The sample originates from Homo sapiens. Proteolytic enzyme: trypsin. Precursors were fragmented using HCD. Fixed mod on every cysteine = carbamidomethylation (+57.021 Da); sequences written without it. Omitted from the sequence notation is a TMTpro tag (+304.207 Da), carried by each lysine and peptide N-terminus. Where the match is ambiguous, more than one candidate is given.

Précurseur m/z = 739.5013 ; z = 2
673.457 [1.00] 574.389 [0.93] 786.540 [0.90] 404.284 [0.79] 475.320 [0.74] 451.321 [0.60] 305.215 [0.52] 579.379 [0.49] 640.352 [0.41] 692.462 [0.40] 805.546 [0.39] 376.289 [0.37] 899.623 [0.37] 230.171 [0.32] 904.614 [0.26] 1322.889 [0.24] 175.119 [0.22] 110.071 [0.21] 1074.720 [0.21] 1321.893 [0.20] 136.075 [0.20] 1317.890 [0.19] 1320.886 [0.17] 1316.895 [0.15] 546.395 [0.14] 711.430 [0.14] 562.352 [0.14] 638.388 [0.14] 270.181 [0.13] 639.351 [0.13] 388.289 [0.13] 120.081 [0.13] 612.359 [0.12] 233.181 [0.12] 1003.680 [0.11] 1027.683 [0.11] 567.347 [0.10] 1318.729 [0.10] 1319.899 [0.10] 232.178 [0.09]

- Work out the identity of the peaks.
  451.321 y1+
579.379 y2+
692.462 y3+
805.546 y4+
904.614 y5+
1003.680 y6+
1074.720 y7+
404.284 b1+
475.320 b2+
574.389 b3+
673.457 b4+
786.540 b5+
899.623 b6+
1027.683 b7+
562.352 y2-NH3+
376.289 a1+
546.395 a3+
270.181 internal AVV
305.215 whole tag

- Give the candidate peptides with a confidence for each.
  #1 VAVVLIQK	confident

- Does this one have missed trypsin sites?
  No.

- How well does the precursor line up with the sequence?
  Since the calculated m/z is 739.5017, the error works out to -0.6 ppm.

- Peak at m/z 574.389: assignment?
  The peak at m/z 574.389 comes from b3+, that is, the first 3 residues (VAV), charge 1+.